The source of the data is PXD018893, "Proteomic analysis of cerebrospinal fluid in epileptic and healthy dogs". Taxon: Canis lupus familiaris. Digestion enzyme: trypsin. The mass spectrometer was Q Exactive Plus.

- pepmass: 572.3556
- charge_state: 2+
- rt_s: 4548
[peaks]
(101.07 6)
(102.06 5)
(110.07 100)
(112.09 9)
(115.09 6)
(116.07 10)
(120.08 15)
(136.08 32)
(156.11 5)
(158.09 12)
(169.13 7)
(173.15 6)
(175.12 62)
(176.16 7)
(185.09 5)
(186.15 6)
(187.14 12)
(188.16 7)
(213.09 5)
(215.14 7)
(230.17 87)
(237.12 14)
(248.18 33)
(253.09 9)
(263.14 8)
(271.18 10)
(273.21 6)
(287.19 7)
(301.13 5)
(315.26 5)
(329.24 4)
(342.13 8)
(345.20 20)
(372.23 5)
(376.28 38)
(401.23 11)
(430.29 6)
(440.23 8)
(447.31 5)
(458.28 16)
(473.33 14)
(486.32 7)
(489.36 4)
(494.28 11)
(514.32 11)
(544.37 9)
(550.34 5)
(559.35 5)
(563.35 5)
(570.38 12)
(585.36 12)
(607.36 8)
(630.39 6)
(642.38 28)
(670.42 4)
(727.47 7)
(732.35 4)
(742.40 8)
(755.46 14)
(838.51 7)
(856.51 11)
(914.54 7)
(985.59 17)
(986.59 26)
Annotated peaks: 175.12 -> y1 +R; 630.39 -> y6; 287.19 -> b1 +(+229.16)-G; 401.23 -> b2 +N; 514.32 -> b3 +L; 585.36 -> b4 +A; 642.38 -> b5 +G; 755.46 -> b6 +L; 856.51 -> b7 +T; 158.09 -> y1-NH3; 271.18 -> y2-NH3; 372.23 -> y3-NH3; 838.51 -> b7-H2O; 486.32 -> a3; 727.47 -> a6; 563.35 -> p-H2O(2+); 112.09 -> immonium R-NH3; 230.17 -> tag ion
Assignment: (+229.16)-GNLAGLTIR (confidence 0.99)
Modified residues: a TMT 6/10/11-plex tag on the N-terminus
Elemental formula: C47[13C]4H91N14[15N]O14
Theoretical neutral mass: 1142.6974 Da
Precursor mass error: -0.7 ppm
Intensity explained: 36%
Cleavages seen: 8 of 8
Precursor neutral mass: 1142.697 Da